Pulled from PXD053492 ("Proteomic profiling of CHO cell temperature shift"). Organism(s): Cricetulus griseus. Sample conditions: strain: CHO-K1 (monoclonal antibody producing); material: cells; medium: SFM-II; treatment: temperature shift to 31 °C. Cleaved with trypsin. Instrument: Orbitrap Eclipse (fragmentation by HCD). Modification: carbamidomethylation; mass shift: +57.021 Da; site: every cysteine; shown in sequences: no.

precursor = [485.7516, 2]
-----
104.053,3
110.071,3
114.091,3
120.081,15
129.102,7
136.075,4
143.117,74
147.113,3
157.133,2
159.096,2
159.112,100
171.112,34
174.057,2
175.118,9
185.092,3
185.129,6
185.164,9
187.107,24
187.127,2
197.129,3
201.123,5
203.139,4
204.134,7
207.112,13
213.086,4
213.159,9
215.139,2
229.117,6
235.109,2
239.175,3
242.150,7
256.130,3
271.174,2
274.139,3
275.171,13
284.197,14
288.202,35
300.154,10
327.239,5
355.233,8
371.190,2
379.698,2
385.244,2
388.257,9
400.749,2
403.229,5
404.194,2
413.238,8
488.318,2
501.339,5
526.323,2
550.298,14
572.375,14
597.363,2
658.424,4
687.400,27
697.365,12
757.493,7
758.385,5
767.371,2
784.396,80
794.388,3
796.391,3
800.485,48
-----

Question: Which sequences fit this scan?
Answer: SVSFFDLR
Estimated confidence: 99%

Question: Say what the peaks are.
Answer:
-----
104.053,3 unknown
110.071,3 unknown
114.091,3 unknown
120.081,15 imm. F
129.102,7 unknown
136.075,4 unknown
143.117,74 unknown
147.113,3 unknown
157.133,2 unknown
159.096,2 unknown
159.112,100 a2
171.112,34 unknown
174.057,2 unknown
175.118,9 y1
185.092,3 unknown
185.129,6 unknown
185.164,9 unknown
187.107,24 b2
187.127,2 unknown
197.129,3 unknown
201.123,5 int(DL-CO)
203.139,4 unknown
204.134,7 unknown
207.112,13 int(SF-CO)
213.086,4 unknown
213.159,9 unknown
215.139,2 unknown
229.117,6 int(DL)
235.109,2 int(SF)
239.175,3 unknown
242.150,7 unknown
256.130,3 b3-H2O
271.174,2 y2-NH3
274.139,3 b3
275.171,13 unknown
284.197,14 unknown
288.202,35 y2
300.154,10 unknown
327.239,5 unknown
355.233,8 unknown
371.190,2 unknown
379.698,2 unknown
385.244,2 unknown
388.257,9 unknown
400.749,2 unknown
403.229,5 y3
404.194,2 unknown
413.238,8 unknown
488.318,2 unknown
501.339,5 unknown
526.323,2 unknown
550.298,14 y4
572.375,14 unknown
597.363,2 unknown
658.424,4 unknown
687.400,27 unknown
697.365,12 y5
757.493,7 unknown
758.385,5 unknown
767.371,2 y6-NH3
784.396,80 y6
794.388,3 unknown
796.391,3 b7
800.485,48 unknown
-----

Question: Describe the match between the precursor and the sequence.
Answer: theoretical_mz=485.7533; error=-3.4 ppm.

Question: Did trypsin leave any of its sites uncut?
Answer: Count: 0.

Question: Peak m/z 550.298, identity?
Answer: Identity of m/z 550.298: y4 - the last 4 residues (FDLR), charge 1+.